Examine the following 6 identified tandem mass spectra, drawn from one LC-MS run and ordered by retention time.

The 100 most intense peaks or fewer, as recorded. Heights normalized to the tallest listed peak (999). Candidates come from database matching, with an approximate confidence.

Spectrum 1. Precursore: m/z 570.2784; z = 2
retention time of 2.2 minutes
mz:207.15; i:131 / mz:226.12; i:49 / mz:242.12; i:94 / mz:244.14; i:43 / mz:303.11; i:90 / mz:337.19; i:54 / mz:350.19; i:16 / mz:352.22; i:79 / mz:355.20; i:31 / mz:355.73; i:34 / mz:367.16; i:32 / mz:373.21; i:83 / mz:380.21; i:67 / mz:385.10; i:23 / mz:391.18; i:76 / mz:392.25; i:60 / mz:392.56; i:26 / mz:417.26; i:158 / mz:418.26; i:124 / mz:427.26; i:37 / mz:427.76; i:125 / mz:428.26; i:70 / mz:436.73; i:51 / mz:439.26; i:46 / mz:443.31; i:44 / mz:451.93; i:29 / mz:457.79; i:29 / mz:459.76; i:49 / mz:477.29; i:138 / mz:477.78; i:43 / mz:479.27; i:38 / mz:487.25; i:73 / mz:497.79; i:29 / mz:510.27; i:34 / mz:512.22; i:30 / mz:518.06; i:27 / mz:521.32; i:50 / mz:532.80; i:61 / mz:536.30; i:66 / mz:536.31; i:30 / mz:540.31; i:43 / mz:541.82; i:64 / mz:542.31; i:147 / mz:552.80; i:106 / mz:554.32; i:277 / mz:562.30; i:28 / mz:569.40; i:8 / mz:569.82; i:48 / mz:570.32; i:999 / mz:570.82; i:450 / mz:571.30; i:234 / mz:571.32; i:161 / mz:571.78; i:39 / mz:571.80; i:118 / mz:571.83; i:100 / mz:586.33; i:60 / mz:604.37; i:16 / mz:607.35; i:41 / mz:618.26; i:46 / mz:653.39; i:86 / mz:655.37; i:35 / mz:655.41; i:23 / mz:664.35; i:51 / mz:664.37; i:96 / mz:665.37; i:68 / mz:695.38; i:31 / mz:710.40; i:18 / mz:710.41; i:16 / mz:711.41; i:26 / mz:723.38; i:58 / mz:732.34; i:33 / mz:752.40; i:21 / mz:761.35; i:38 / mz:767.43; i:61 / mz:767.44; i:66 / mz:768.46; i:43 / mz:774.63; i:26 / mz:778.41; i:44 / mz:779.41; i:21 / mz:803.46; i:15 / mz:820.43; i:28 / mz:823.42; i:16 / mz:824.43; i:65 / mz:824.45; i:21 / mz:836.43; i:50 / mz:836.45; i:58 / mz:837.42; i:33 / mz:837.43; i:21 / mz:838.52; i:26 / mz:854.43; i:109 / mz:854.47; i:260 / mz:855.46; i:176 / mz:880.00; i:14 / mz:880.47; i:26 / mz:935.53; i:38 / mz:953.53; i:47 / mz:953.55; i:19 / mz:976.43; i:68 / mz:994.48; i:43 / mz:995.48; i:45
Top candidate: GEVSGGVHGANR
Chance of being right: 0.99
Modified residues: none
Explained intensity: 27%
Neutral mass: 1138.542 Da
Peptide ends: one end was not made by the enzyme
Marked peaks: 417.26 -> y4; 554.32 -> y5; 653.39 -> y6; 710.40 -> y7; 355.73 -> y7++; 767.44 -> y8; 854.47 -> y9; 427.76 -> y9++; 953.53 -> y10; 477.29 -> y10++; 541.82 -> y11++; 373.21 -> b4; 487.25 -> b6; 586.33 -> b7; 723.38 -> b8; 536.30 -> y5-H2O; 836.45 -> y9-H2O; 935.53 -> y10-H2O; 355.20 -> b4-H2O; 752.40 -> a9; 823.42 -> a10; 768.46 -> y8 isotope; 855.46 -> y9 isotope

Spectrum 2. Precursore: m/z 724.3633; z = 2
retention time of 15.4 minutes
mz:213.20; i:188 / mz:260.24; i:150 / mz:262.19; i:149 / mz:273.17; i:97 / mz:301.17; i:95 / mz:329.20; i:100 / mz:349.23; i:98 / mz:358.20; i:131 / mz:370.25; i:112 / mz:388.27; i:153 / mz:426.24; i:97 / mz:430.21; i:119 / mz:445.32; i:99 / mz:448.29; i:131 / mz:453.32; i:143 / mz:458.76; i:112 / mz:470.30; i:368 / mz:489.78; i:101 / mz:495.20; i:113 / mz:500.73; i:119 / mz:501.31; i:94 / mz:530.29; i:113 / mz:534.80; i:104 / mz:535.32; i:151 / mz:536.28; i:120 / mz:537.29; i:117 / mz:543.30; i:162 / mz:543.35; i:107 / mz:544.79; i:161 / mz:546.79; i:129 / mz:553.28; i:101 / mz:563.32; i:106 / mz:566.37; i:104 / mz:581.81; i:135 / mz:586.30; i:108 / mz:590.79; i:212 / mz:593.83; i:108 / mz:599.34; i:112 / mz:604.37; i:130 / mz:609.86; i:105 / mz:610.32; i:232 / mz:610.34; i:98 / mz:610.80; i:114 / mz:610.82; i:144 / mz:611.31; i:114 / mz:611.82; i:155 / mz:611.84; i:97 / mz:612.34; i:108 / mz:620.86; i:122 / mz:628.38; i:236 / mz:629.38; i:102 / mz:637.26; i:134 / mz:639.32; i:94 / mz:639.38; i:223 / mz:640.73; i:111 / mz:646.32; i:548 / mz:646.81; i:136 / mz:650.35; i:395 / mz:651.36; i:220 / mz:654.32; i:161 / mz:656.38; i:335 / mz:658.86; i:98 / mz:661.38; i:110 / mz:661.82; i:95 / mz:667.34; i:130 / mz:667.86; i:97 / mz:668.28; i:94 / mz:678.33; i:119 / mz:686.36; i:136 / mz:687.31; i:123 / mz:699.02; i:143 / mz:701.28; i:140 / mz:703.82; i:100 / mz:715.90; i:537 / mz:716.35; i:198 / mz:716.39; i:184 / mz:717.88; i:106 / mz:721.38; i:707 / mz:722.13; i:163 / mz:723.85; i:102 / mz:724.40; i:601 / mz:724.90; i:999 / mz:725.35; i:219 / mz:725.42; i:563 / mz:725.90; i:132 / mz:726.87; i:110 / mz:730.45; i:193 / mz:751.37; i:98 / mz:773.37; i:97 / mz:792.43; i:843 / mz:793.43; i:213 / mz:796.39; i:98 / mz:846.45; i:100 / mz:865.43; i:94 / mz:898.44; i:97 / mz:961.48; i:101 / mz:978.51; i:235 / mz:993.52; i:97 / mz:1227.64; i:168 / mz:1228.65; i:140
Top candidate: LIENWAADSVSSR
Chance of being right: 0.99
Modified residues: none
Explained intensity: 28%
Neutral mass: 1446.712 Da
Peptide ends: one end was not made by the enzyme
Marked peaks: 262.19 -> y2; 349.23 -> y3; 448.29 -> y4; 535.32 -> y5; 650.35 -> y6; 721.38 -> y7; 792.43 -> y8; 978.51 -> y9; 489.78 -> y9++; 546.79 -> y10++; 667.86 -> y12++; 470.30 -> b4; 656.38 -> b5; 961.48 -> y9-NH3; 453.32 -> b4-NH3; 639.38 -> b5-NH3; 628.38 -> a5; 651.36 -> y6 isotope; 793.43 -> y8 isotope

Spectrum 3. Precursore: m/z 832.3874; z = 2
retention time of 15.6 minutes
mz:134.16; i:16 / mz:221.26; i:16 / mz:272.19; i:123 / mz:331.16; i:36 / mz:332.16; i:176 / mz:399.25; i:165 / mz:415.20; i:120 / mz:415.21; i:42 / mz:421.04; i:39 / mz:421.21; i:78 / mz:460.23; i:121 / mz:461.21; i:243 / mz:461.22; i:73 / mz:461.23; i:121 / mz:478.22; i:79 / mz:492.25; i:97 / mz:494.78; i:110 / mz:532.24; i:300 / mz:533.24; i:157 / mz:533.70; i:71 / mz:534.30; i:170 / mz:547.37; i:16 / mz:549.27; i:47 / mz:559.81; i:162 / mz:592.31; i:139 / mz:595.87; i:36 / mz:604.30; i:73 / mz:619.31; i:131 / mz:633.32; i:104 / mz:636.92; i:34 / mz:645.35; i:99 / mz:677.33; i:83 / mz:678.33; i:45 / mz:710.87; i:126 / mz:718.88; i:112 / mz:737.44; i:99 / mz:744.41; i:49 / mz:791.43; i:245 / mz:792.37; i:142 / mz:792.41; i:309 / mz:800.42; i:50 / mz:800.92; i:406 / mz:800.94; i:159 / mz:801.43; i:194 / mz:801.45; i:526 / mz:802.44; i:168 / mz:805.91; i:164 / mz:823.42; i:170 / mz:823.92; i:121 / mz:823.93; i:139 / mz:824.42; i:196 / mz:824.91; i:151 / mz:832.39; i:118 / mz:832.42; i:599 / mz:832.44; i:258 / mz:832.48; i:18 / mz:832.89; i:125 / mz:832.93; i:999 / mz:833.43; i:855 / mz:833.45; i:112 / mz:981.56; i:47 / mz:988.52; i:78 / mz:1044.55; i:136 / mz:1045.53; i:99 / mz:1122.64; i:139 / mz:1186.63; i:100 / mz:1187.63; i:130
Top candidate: QDSFAAGWGVM(ox)VSHR
Chance of being right: 0.99
Modified residues: oxidation on M11
Explained intensity: 26%
Neutral mass: 1662.760 Da
Peptide ends: one end was not made by the enzyme
Marked peaks: 399.25 -> y3; 645.35 -> y5; 744.41 -> y6; 801.45 -> y7; 1044.55 -> y9; 1186.63 -> y11; 710.87 -> y13++; 331.16 -> b3; 478.22 -> b4; 549.27 -> b5; 677.33 -> b7; 460.23 -> b4-H2O; 461.21 -> b4-NH3; 532.24 -> b5-NH3; 592.31 -> a6; 823.42 -> precursor-H2O++; 678.33 -> b7 isotope; 802.44 -> y7 isotope; 1045.53 -> y9 isotope

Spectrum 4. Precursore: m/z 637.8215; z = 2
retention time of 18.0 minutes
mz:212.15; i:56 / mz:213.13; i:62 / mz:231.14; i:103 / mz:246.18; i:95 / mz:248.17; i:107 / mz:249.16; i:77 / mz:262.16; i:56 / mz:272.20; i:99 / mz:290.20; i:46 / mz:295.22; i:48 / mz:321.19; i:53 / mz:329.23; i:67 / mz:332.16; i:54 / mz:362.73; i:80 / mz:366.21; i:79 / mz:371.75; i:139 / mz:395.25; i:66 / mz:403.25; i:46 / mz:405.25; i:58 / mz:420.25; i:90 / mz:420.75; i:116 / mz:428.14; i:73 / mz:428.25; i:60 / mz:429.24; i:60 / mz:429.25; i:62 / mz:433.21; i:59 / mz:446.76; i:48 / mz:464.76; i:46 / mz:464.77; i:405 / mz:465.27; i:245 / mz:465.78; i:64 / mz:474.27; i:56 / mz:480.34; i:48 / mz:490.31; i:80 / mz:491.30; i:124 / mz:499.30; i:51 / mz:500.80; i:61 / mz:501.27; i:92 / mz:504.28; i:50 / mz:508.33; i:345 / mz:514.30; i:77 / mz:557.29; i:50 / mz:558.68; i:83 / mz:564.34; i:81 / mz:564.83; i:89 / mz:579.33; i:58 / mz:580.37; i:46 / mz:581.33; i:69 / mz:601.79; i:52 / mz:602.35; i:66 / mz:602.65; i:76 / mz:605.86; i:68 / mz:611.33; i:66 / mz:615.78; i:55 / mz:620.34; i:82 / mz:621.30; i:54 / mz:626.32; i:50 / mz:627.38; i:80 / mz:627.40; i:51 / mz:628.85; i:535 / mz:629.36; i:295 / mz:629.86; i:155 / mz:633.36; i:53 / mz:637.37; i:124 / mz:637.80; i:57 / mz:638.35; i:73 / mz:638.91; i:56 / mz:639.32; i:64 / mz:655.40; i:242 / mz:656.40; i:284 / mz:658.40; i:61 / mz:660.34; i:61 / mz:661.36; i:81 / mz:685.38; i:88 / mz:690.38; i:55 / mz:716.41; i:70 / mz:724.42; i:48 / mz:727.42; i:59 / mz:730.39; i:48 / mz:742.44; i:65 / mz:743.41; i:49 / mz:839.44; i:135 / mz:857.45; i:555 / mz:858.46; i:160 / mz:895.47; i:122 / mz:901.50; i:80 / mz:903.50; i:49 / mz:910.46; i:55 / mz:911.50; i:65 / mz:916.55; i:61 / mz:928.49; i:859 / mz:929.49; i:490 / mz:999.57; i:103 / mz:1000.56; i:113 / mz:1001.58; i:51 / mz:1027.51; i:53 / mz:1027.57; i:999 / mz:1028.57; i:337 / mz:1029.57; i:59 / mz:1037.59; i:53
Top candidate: HLGSLFSDAVQT
Chance of being right: 0.99
Modified residues: none
Explained intensity: 53%
Neutral mass: 1273.628 Da
Peptide ends: one end was not made by the enzyme
Marked peaks: 248.17 -> y2; 620.34 -> y6; 395.25 -> b4; 508.33 -> b5; 655.40 -> b6; 742.44 -> b7; 371.75 -> b7++; 857.45 -> b8; 928.49 -> b9; 464.77 -> b9++; 1027.57 -> b10; 231.14 -> y2-NH3; 329.23 -> y3-H2O; 602.35 -> y6-H2O; 290.20 -> b3-H2O; 490.31 -> b5-H2O; 491.30 -> b5-NH3; 724.42 -> b7-H2O; 839.44 -> b8-H2O; 910.46 -> b9-H2O; 480.34 -> a5; 627.38 -> a6; 999.57 -> a10; 628.85 -> precursor-H2O++; 858.46 -> b8 isotope; 929.49 -> b9 isotope; 1028.57 -> b10 isotope

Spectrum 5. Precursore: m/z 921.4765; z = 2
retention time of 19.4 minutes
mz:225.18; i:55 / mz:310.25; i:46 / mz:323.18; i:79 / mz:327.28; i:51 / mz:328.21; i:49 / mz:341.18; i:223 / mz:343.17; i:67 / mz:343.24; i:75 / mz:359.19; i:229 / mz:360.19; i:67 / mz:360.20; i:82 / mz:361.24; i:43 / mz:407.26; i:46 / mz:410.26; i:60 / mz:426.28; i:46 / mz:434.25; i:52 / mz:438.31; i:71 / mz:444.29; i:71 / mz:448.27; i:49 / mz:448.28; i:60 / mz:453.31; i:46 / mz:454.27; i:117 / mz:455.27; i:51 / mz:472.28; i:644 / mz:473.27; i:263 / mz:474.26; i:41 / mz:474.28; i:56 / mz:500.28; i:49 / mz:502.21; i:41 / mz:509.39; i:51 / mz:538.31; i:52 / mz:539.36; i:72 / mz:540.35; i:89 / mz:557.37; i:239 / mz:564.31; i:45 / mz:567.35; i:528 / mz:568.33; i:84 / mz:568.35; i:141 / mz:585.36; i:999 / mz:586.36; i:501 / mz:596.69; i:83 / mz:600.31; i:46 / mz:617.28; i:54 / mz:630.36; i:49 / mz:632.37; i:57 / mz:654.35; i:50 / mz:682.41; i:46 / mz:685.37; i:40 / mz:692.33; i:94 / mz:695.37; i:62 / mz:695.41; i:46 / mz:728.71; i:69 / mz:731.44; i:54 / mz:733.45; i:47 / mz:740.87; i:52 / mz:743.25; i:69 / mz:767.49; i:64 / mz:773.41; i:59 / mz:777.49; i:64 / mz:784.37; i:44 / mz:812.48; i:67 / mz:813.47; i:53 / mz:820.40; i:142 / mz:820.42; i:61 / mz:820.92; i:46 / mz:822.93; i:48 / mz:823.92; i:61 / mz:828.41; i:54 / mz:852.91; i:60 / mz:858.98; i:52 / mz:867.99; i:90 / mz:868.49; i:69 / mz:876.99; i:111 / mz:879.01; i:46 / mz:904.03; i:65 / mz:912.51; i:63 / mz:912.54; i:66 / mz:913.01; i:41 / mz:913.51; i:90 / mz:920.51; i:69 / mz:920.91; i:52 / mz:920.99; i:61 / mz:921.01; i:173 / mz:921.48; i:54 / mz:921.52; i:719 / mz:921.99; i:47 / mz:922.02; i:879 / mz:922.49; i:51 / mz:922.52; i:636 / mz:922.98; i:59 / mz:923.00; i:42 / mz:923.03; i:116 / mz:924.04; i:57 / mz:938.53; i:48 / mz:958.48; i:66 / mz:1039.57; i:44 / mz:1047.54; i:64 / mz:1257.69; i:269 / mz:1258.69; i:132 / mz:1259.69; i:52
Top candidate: ETQLLPIGGLQEDKTEA
Chance of being right: 0.99
Modified residues: none
Explained intensity: 42%
Neutral mass: 1840.938 Da
Peptide ends: one end was not made by the enzyme
Marked peaks: 448.28 -> y4; 692.33 -> y6; 820.40 -> y7; 1047.54 -> y10; 1257.69 -> y12; 359.19 -> b3; 472.28 -> b4; 585.36 -> b5; 682.41 -> b6; 876.99 -> b16++; 341.18 -> b3-H2O; 454.27 -> b4-H2O; 567.35 -> b5-H2O; 777.49 -> b7-H2O; 444.29 -> a4; 557.37 -> a5; 654.35 -> a6; 767.49 -> a7; 360.19 -> b3 isotope; 473.27 -> b4 isotope; 586.36 -> b5 isotope; 1258.69 -> y12 isotope

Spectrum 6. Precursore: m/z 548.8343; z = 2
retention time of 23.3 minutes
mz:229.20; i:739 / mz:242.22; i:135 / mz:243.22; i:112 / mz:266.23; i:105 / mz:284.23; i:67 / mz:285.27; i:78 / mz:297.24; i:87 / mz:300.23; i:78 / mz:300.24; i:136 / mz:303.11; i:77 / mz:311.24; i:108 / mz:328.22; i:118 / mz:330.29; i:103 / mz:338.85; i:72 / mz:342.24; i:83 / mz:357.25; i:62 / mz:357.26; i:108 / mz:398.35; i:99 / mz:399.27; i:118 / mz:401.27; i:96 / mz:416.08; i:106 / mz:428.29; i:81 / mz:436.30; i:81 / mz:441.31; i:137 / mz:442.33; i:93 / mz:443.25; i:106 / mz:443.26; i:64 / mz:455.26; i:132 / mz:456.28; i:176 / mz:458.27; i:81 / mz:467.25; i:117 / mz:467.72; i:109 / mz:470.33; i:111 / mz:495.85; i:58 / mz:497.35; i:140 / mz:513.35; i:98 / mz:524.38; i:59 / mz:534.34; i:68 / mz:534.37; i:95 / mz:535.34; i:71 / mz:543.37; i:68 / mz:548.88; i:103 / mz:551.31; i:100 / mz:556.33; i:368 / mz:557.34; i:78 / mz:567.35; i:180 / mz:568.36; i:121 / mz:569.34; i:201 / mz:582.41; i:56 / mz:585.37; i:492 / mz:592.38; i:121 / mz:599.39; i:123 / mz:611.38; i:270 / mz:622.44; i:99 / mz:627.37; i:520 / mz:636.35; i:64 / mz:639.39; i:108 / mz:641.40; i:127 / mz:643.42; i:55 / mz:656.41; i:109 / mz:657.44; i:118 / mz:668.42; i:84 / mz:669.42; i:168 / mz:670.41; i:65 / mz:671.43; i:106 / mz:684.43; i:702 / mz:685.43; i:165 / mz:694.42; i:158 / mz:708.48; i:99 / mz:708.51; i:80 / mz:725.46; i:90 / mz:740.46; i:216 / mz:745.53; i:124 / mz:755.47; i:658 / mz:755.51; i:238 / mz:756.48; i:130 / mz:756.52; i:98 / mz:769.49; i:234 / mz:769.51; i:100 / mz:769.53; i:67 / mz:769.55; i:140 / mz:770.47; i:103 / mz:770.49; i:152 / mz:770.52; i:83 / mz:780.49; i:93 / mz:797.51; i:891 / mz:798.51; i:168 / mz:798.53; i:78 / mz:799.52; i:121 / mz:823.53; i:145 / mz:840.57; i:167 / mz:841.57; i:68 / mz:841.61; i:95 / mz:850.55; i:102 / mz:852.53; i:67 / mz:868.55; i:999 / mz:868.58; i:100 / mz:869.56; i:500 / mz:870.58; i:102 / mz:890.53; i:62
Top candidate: KIDIDVLAPL
Chance of being right: 0.99
Modified residues: none
Explained intensity: 37%
Neutral mass: 1095.654 Da
Peptide ends: one end was not made by the enzyme
Marked peaks: 229.20 -> y2; 300.24 -> y3; 627.37 -> y6; 740.46 -> y7; 242.22 -> b2; 357.26 -> b3; 470.33 -> b4; 585.37 -> b5; 684.43 -> b6; 797.51 -> b7; 868.55 -> b8; 567.35 -> b5-H2O; 780.49 -> b7-NH3; 850.55 -> b8-H2O; 769.53 -> a7; 685.43 -> b6 isotope; 798.51 -> b7 isotope

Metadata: Material from Saccharomyces cerevisiae was analysed. Sample conditions: strain: BY4741; material: isolated vacuoles; genotype: wild type; time: stationary phase. The digest was prepared with trypsin. Low-resolution MS/MS; allow 0.5 m/z on fragment masses.